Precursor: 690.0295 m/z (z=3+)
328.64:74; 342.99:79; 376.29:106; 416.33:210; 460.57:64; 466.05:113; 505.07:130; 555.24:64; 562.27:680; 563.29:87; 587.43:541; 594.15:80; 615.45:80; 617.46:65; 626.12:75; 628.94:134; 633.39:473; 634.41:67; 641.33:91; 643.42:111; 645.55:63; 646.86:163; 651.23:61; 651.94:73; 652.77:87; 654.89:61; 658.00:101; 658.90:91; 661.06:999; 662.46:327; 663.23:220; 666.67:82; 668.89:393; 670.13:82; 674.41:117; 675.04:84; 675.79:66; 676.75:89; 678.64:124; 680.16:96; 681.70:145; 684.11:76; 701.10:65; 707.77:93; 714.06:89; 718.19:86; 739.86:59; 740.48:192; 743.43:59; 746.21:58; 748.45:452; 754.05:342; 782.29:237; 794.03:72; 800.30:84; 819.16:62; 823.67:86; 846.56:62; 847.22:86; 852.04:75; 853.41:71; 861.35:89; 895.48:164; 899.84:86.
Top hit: (+229.16)-VM(+15.99)AHFVENFWGEK(+229.16) (almost certain)
Mods: a TMT 6/10/11-plex tag on the N-terminus, oxidation on M2 and a TMT 6/10/11-plex tag on K13; Intensity explained: 42%; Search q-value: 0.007; Source protein: F-BAR domain only protein 2 (Fcho2, Q3UQN2); Species: Mus musculus
What each peak is: 376.29: y1, 416.33: b5^2+, 466.05: b6^2+, 562.27: y3, 563.29: y3 iso1, 587.43: b8^2+, 661.06: b9^2+, 748.45: y4, 754.05: b10^2+, 782.29: b11^2+, 847.22: b12^2+, 895.48: y5

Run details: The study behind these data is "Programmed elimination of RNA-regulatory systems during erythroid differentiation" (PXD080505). Species in the dataset: Homo sapiens and Mus musculus. Recorded for this sample: material: sorted blood reticulocytes; method: TMT multiplexed, SPS-MS3 with FAIMS; fraction: BPRP fraction 12. The protease used was trypsin. Ion dissociation was performed by CID. MS2 resolution: low (0.5 m/z tolerance).